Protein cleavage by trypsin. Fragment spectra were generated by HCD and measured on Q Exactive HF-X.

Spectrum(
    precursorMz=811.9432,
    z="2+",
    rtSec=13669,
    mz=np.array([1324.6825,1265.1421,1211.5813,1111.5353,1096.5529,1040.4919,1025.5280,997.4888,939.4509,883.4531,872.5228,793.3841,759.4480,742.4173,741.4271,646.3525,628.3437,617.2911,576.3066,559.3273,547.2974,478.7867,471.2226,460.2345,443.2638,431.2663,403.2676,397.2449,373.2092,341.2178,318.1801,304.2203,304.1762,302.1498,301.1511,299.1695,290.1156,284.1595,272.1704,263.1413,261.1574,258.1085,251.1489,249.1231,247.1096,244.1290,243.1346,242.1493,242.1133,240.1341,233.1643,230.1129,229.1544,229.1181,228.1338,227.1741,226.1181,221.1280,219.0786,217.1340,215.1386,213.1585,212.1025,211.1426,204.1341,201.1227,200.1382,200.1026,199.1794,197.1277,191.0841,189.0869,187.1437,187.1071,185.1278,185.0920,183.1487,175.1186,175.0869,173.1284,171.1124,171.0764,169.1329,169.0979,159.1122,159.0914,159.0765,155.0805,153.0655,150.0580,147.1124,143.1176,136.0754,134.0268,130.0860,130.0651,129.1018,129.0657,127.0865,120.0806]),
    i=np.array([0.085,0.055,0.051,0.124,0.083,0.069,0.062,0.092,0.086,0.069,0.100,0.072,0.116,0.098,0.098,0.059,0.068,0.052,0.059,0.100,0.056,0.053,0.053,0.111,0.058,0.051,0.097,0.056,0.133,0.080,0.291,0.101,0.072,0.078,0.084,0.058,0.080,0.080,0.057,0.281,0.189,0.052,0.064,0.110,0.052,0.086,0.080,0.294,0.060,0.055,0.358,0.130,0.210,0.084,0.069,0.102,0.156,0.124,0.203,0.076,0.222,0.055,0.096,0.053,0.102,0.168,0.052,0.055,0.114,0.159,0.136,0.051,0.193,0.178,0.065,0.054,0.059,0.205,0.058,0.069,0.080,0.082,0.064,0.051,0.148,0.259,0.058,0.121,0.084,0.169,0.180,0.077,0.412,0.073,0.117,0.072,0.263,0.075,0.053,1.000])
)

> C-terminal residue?
The residue is methionine (M).

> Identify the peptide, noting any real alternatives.
- LFGLGASLLTQASTLM (0.99)

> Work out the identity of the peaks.
y1+ (150.0580); y2+ (263.1413); b2+ (261.1574); b3+ (318.1801); b4+ (431.2663); b6+ (559.3273); b7+ (646.3525); b8+ (759.4480); b9+ (872.5228); b7-H2O+ (628.3437); b8-H2O+ (741.4271); a2+ (233.1643); a4+ (403.2676); internal-GLG (228.1338); internal-LGA (242.1493); internal-GLGA (299.1695); internal-TQA (301.1511); internal-ASTL (373.2092); immonium F (120.0806)

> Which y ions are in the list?
y1 and y2.

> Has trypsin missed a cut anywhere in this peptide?
Missed sites: 0.

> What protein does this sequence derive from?
Protein bassoon (Bsn, O88737, Mus musculus), residues 348 to 363 (shared; other genes: 1).

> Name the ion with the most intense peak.
The annotation at m/z 120.0806 is immonium F, which stands for the immonium ion of phenylalanine.